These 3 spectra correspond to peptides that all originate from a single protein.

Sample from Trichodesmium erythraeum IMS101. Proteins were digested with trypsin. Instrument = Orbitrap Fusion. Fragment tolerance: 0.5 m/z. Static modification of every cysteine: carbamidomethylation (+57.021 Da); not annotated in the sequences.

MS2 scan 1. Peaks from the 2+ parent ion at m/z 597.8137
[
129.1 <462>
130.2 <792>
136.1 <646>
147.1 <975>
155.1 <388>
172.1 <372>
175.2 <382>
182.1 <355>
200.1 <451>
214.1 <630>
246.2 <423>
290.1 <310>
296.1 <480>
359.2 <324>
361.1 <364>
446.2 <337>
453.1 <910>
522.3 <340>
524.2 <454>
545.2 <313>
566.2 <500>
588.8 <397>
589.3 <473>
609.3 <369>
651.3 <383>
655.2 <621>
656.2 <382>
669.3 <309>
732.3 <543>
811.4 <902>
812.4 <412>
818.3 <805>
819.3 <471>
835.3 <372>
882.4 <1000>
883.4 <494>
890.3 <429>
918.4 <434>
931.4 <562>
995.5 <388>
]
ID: QALACEYLVK, 99%
Ions assigned: y1-H2O at 129.1, imm Y at 136.1, y1 at 147.1, a2 at 172.1, b2-H2O at 182.1, b2 at 200.1, y2 at 246.2, b3-NH3 at 296.1, y3 at 359.2, y4 at 522.3, parent-H2O++ at 588.8, y5 at 651.3, b6-H2O at 655.2, y6 at 811.4, y6 M+1 at 812.4, b7-H2O at 818.3, b7-H2O M+1 at 819.3, y7 at 882.4, y7 M+1 at 883.4, y8 at 995.5

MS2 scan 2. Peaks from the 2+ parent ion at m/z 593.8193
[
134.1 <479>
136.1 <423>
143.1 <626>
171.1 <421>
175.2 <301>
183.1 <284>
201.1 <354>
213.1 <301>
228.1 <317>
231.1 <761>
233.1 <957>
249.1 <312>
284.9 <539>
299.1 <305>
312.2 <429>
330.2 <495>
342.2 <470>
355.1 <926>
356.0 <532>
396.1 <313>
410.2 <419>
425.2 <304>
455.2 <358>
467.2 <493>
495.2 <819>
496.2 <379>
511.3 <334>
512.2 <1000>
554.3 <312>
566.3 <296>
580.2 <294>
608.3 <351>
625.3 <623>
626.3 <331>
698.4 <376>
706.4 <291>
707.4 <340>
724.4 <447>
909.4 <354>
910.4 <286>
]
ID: GLGANVIVTEVD, 99%
Ions assigned: y1 at 134.1, a2 at 143.1, b2 at 171.1, b3 at 228.1, y2 at 233.1, b4 at 299.1, b5-NH3 at 396.1, b6 at 512.2, b7 at 625.3, b7 M+1 at 626.3, b8-H2O at 706.4, b8 at 724.4

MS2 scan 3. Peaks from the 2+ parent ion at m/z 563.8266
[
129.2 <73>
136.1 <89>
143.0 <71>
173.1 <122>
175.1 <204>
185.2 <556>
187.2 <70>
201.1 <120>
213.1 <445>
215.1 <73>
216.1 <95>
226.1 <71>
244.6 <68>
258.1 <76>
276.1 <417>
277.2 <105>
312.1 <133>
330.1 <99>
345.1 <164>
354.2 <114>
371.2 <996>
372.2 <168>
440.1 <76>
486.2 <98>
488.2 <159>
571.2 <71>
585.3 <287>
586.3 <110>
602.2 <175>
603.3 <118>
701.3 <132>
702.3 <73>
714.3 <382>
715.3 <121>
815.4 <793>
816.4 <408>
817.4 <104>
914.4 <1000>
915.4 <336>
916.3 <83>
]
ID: VIVTEVDPVR, 99%
Ions assigned: y1 at 175.1, a2 at 185.2, b2 at 213.1, b3 at 312.1, y3-NH3 at 354.2, y3 at 371.2, y3 M+1 at 372.2, y4 at 486.2, y5 at 585.3, y5 M+1 at 586.3, y6 at 714.3, y6 M+1 at 715.3, y7 at 815.4, y7 M+1 at 816.4, y8 at 914.4, y8 M+1 at 915.4

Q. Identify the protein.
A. Adenosylhomocysteinase (ahcY, Q111K6).

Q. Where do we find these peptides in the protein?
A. GLGANVIVTEVD (235-246), VIVTEVDPVR (240-249), QALACEYLVK (366-375).

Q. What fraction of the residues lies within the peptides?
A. The peptides include 25 of the 425 residues of the protein (6%).